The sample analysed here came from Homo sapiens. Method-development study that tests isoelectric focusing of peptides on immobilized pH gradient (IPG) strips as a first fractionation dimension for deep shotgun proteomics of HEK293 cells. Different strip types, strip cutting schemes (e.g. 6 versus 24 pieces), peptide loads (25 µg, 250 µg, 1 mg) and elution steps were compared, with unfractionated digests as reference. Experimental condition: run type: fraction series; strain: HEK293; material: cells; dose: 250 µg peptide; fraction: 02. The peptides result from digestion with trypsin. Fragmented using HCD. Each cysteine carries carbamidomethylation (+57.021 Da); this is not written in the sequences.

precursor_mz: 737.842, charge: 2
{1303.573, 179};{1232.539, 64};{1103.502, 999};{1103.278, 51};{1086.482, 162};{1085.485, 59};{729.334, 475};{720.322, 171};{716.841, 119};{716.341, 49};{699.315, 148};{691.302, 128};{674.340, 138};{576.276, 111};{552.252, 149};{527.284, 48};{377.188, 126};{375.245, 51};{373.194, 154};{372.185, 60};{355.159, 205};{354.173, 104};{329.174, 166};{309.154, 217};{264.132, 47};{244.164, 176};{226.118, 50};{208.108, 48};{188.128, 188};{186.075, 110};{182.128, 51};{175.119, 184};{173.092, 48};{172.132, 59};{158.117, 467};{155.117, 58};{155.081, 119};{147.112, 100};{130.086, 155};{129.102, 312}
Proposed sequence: (+43.01)-KAEPSEVDMNSPK (prob. 0.99)
PTMs: carbamylation on the N-terminus | Formula: C60H99N17O24S | Calculated mass: 1473.6770 Da | Explained intensity: 55% | Neutral mass: 1473.669 Da | Order not fixed by the main ion series: P4-V7, M9-S11
What each peak is:
{1303.573, 179} (y12+);{1232.539, 64} (y11+);{1103.502, 999} (y10+);{1103.278, 51} (unassigned);{1086.482, 162} (y10-NH3+);{1085.485, 59} (y10-H2O+);{729.334, 475} (precursor-NH3++);{720.322, 171} (unassigned);{716.841, 119} (unassigned);{716.341, 49} (unassigned);{699.315, 148} (unassigned);{691.302, 128} (y6+);{674.340, 138} (unassigned);{576.276, 111} (y5+);{552.252, 149} (y10++);{527.284, 48} (unassigned);{377.188, 126} (unassigned);{375.245, 51} (unassigned);{373.194, 154} (unassigned);{372.185, 60} (b3+);{355.159, 205} (b3-NH3+);{354.173, 104} (b3-H2O+);{329.174, 166} (unassigned);{309.154, 217} (unassigned);{264.132, 47} (unassigned);{244.164, 176} (y2+);{226.118, 50} (b2-NH3+);{208.108, 48} (unassigned);{188.128, 188} (unassigned);{186.075, 110} (unassigned);{182.128, 51} (unassigned);{175.119, 184} (unassigned);{173.092, 48} (unassigned);{172.132, 59} (unassigned);{158.117, 467} (unassigned);{155.117, 58} (unassigned);{155.081, 119} (unassigned);{147.112, 100} (y1+);{130.086, 155} (y1-NH3+);{129.102, 312} (y1-H2O+)